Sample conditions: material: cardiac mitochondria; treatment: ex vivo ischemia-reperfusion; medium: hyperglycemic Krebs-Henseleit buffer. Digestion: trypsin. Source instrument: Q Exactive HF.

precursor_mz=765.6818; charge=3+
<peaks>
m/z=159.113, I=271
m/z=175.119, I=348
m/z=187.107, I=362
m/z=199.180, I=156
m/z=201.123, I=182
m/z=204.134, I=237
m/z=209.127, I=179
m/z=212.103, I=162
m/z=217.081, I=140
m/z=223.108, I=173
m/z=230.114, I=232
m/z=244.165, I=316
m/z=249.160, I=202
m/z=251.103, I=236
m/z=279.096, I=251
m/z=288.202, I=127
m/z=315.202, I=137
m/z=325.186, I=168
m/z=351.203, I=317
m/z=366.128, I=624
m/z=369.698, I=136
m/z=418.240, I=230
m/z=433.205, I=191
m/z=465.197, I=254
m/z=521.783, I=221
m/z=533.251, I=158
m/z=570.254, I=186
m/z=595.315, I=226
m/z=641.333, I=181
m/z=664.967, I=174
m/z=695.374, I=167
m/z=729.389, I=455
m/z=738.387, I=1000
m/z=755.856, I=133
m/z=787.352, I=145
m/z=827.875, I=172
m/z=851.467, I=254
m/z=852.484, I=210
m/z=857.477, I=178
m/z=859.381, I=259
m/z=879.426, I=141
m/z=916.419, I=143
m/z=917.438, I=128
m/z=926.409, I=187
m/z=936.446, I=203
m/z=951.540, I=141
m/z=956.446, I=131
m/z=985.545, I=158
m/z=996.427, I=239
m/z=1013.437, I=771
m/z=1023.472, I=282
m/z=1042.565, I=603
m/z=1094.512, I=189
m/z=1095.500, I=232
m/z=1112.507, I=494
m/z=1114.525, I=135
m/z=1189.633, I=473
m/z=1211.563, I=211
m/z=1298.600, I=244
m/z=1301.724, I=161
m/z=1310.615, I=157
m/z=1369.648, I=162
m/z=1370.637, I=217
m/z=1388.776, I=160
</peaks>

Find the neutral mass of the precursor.
2294.024 Da, calculated as (m/z − 1.00728) × 3.

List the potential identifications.
VSYDLGSGM[Oxidation]ASVVSNQNHNDGK [very high, 99%]

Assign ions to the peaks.
159.113  a2
187.107  b2
204.134  y2
366.128  internal-SYD
433.205  y4
465.197  b4
787.352  y15++
859.381  y17++
1013.437  y9
1112.507  y10
1211.563  y11
1298.600  y12

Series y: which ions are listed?
y2, y4, y9, y10, y11, y12, y15 and y17.

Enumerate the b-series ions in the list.
b2 and b4.

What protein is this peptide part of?
Laminin subunit alpha 2 (Lama2, A0A8I5ZPP7), residues 2485 to 2506 (other genes whose proteins hold it: 1).